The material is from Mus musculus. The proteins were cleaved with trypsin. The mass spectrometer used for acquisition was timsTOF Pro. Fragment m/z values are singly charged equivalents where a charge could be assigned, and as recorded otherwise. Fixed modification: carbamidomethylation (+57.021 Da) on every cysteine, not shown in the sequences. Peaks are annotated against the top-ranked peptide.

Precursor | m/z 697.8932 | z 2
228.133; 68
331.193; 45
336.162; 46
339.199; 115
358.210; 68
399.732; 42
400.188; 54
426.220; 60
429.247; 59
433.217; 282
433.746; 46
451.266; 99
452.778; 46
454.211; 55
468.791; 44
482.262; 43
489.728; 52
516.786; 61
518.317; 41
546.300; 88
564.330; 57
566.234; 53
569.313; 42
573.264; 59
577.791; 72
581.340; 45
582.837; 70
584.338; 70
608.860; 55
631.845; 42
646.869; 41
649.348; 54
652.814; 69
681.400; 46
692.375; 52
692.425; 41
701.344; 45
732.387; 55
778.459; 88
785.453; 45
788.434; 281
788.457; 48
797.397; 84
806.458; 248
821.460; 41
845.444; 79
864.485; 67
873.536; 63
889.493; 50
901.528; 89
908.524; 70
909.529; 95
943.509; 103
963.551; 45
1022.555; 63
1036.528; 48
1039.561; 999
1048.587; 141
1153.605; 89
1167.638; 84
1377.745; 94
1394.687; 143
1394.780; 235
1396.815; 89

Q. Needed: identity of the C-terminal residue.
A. Asparagine, symbol N.

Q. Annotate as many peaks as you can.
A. 228.133 [b(2)]; 336.162 [int PTH]; 339.199 [b(3)-NH3]; 433.217 [int PPTH]; 451.266 [b(8) 2+]; 546.300 [int PPTHL]; 581.340 [b(10) 2+]; 584.338 [y(10) 2+]; 788.434 [b(7)]; 845.444 [y(7)]; 901.528 [b(8)]; 1039.561 [y(9)]; 1048.587 [b(9)]; 1167.638 [y(10)]; 1394.780 [p]

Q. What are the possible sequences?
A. NLKPPTHLFLTN (confidence 99%)

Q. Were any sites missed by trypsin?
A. Count: 0.

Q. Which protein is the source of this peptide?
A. Serine (or cysteine) peptidase inhibitor, clade A (alpha-1 antiproteinase, antitrypsin), member 16 (Serpina16, D3Z660), residues 191 to 202.

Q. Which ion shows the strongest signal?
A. What appears at m/z 1039.561 is y(9), namely the last 9 residues (PPTHLFLTN), charge 1+.